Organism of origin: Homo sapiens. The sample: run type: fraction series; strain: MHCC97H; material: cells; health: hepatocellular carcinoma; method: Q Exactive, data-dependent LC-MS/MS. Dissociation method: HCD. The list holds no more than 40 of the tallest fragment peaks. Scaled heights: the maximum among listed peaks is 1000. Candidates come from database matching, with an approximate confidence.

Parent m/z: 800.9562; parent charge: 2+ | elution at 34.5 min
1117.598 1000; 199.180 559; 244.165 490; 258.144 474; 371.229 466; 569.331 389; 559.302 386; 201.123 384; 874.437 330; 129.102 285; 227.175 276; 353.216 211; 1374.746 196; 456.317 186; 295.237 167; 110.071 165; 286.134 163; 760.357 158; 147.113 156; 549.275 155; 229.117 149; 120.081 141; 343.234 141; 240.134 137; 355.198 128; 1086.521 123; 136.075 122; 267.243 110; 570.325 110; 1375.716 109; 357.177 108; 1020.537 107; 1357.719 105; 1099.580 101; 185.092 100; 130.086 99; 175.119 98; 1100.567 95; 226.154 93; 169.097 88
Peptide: LISGLPSLNHPVEPK (0.99)
Modified residues: none
Chemical formula: C73H121N19O21
Precursor mass error: -0.4 ppm
Explained intensity: 77%
Protein match: N-alpha-acetyltransferase 25, NatB auxiliary subunit (NAA25, Q14CX7)
Measured neutral mass: 1599.898 Da
What each peak is:
y10	1117.598
a2	199.180
y2	244.165
int ISG	258.144
b4	371.229
y5	569.331
y10++	559.302
int IS	201.123
y1-H2O	129.102
b2	227.175
b4-H2O	353.216
y13	1374.746
imm. H	110.071
y1	147.113
int PSLNH	549.275
int VE	229.117
a4	343.234
int ISG-H2O	240.134
y3-H2O	355.198
y9	1020.537
y13-NH3	1357.719
y10-H2O	1099.580
int PS	185.092
y1-NH3	130.086
y10-NH3	1100.567
y2-H2O	226.154